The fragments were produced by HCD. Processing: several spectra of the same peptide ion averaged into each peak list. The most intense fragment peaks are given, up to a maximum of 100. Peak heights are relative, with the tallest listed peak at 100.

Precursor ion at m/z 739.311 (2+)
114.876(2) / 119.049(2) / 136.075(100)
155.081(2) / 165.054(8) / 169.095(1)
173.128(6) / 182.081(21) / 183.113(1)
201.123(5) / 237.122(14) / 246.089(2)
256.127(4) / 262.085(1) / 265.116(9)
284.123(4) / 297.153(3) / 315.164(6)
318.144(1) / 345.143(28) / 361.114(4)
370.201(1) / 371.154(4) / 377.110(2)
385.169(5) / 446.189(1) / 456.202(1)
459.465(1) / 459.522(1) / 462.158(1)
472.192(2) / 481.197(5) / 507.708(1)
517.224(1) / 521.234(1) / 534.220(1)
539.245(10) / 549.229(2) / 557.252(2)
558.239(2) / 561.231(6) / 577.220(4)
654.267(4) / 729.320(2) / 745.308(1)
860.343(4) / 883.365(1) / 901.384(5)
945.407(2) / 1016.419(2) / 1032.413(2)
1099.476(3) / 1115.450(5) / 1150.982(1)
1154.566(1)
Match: VTNM(+15.99)DPADTATYY - very strong
Mods: oxidation on M4 | Calculated mass: 1476.6079 Da | Cleavages seen: 10 of 12 | Residues whose order the peaks leave open: V1-T2, P6-A7
Labelled peaks: 182.08 -> y1; 345.14 -> y2; 446.19 -> y3; 517.22 -> y4; 901.38 -> y8; 1016.42 -> y9; 201.12 -> b2; 315.16 -> b3; 577.22 -> b5; 745.31 -> b7; 860.34 -> b8; 1032.41 -> b10; 883.37 -> y8-H2O; 183.11 -> b2-H2O; 297.15 -> b3-H2O; 1115.45 -> b11-H2O; 173.13 -> a2; 549.23 -> a5; 169.10 -> int(PA); 237.12 -> int(TY-CO); 262.09 -> int(NM(+15.99)); 265.12 -> int(TY); 284.12 -> int(DPA); 377.11 -> int(NM(+15.99)D); 385.17 -> int(PADT); 456.20 -> int(PADTA); 557.25 -> int(PADTAT); 136.08 -> imm Y